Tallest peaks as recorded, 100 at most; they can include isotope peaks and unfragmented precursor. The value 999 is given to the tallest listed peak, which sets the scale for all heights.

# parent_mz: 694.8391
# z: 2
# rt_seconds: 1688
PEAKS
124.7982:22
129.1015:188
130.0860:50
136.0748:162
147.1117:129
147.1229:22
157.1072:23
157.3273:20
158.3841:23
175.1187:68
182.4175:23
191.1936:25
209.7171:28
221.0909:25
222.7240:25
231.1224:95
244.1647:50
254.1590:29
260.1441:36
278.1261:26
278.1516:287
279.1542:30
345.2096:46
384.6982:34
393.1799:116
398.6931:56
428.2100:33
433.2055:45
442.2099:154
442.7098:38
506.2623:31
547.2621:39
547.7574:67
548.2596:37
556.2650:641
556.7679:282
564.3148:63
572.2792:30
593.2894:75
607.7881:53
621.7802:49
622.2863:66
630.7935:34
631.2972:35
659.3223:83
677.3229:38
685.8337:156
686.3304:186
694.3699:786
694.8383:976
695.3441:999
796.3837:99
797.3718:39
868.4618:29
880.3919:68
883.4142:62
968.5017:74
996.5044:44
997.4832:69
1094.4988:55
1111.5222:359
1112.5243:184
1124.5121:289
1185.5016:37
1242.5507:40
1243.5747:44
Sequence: RPGNFSHSLDMK
Certainty: 99%
Elemental formula: C59H93N19O18S
Explained intensity: 71%
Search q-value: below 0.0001
Observed mass: 1387.664 Da
Peaks accounted for: 129.1015 -> y(1)-H2O, 130.0860 -> y(1)-NH3, 147.1117 -> y(1), 254.1590 -> b(2), 278.1516 -> y(2), 279.1542 -> y(2) M+1, 393.1799 -> y(3), 398.6931 -> b(7)^2+, 433.2055 -> b(8)-H2O^2+, 442.2099 -> b(8)^2+, 442.7098 -> b(8)^2+ M+1, 506.2623 -> y(4), 547.2621 -> b(10)-H2O^2+, 547.7574 -> b(10)-NH3^2+, 548.2596 -> b(10)-NH3^2+ M+1, 556.2650 -> b(10)^2+, 556.7679 -> b(10)^2+ M+1, 593.2894 -> y(5), 607.7881 -> y(11)-H2O^2+, 621.7802 -> b(11)^2+, 622.2863 -> b(11)^2+ M+1, 659.3223 -> b(6), 685.8337 -> parent-H2O^2+, 686.3304 -> parent-NH3^2+, 694.8383 -> parent^2+, 695.3441 -> parent^2+ M+1, 796.3837 -> b(7), 883.4142 -> b(8), 968.5017 -> a(9), 996.5044 -> b(9), 1094.4988 -> b(10)-NH3, 1111.5222 -> b(10), 1112.5243 -> b(10) M+1, 1242.5507 -> b(11)

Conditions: The sample derives from Homo sapiens. Conditions of this sample: material: retinal pigment epithelium, organelle-enriched fraction; clinical group: early AMD (Minnesota Grading System stage 2). The digest was prepared with trypsin. Mass spectrometer: Orbitrap Fusion Lumos.